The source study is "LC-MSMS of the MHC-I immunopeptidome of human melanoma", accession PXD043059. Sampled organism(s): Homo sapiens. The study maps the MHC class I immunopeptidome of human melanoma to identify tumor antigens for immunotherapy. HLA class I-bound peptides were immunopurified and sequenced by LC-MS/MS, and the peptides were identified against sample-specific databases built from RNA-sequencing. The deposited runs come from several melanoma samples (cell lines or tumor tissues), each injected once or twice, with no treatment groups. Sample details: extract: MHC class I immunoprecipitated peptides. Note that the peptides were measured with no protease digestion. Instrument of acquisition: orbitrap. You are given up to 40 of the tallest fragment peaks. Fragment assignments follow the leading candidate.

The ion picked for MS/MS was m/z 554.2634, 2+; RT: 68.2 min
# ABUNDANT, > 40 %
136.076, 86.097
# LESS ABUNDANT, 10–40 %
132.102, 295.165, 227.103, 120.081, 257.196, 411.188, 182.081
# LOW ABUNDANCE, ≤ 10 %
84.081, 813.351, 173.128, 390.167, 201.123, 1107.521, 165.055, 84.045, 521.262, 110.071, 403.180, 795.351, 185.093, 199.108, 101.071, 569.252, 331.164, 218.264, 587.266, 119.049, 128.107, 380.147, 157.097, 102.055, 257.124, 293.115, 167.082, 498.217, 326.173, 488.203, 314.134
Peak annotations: 84.045 is Imm-E-H2O, 86.097 is Imm-L/I, 102.055 is Imm-E, 132.102 is y1, 136.076 is Imm-Y, 157.097 is int(SP-CO), 167.082 is int(SP-H2O), 173.128 is a2, 185.093 is int(SP), 199.108 is int(PE-CO), 201.123 is b2, 227.103 is int(PE), 293.115 is int(EY), 295.165 is y2, 314.134 is int(SPE), 390.167 is int(PEY), 403.180 is b4, 411.188 is int(PSPE), 521.262 is y4, 569.252 is b6-H2O, 587.266 is b6, 795.351 is b8-H2O, 1107.521 is precursor
Likeliest peptide: VTDSPSPEYL
Certainty: 99%
Chemical formula: C49H74N10O19; Calculated monoisotopic mass: 1106.5132 Da; Mass error: -0.8 ppm; Share of listed intensity explained: 74%; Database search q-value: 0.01; Protein match: Neuronal PAS domain-containing protein 2 (NPAS2, Q99743); Taxon: Homo sapiens; Order not fixed by the main ion series: V1-T2, D3-S4, P5-S6, P7-E8